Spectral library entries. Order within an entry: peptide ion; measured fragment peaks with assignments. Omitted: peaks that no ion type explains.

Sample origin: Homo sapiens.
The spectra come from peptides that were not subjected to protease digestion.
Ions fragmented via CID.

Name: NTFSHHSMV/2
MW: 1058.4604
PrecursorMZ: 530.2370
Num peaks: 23
216.09 7 b2
249.12 6 y2
275.13 3 internal-HH
336.15 3 y3
345.16 7 b3-H2O
363.16 6 b3
397.17 14 b7-H2O^2
397.66 3 b7-NH3^2
406.18 31 b7^2
422.69 9 y7^2
462.69 39 b8-H2O^2
464.21 3 y8-H2O^2
471.70 65 b8^2
473.22 19 y4
521.23 100 parent-H2O^2
521.73 98 parent-NH3^2
610.27 6 y5
679.30 5 y6-H2O
697.30 21 y6
724.32 12 b6
811.35 11 b7
826.36 5 y7-H2O
844.38 32 y7
Estimated probability: 0.99

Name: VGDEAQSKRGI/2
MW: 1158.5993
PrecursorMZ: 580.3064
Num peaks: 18
272.12 17 b3
345.22 28 y3
373.13 14 internal-GDEA
435.74 46 y8-H2O^2
444.75 100 y8^2
472.21 8 b5
473.32 14 y4
477.24 9 b9-H2O^2
486.24 28 b9^2
502.26 43 y9^2
514.76 9 b10^2
521.77 19 y10-H2O^2
530.77 89 y10^2
560.35 77 y5
571.30 49 parent-H2O^2
688.41 50 y6
759.45 47 y7
888.48 12 y8
Estimated probability: 0.99

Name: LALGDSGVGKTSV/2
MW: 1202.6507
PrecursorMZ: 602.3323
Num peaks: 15
306.17 19 y3
470.26 27 b5
491.28 60 y5
510.27 100 y11^2
534.79 46 b12-H2O^2
543.79 30 b12^2
593.32 55 parent-H2O^2
647.37 22 y7
695.37 18 b8-H2O
713.38 37 b8
734.40 35 y8
898.50 25 b10
906.45 67 y10
999.54 39 b11
1019.54 20 y11
Estimated probability: 0.99

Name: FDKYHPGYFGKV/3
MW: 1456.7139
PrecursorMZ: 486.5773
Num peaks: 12
375.70 7 y7-NH3^2
384.21 100 y7^2
423.20 8 b7^2
480.58 9 parent-H2O^3
480.91 12 parent-NH3^3
598.32 14 y10^2
606.79 15 b10^2
613.34 8 y5
655.84 12 y11^2
670.82 24 b11^2
691.32 58 b5
767.42 8 y7
Estimated probability: 0.99

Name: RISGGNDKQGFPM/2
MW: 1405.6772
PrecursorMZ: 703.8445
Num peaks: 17
247.11 43 y2
357.22 7 b3
394.18 4 y3
469.74 10 b9-H2O^2
571.79 13 b11-H2O^2
580.79 30 b11^2
585.30 13 b6
629.32 8 b12^2
683.31 16 b7-NH3
694.84 19 parent-H2O^2
695.33 32 parent-NH3^2
700.34 12 b7
828.43 16 b8
956.49 22 b9
1013.52 10 b10
1143.55 5 b11-NH3
1160.58 100 b11
Estimated probability: 0.99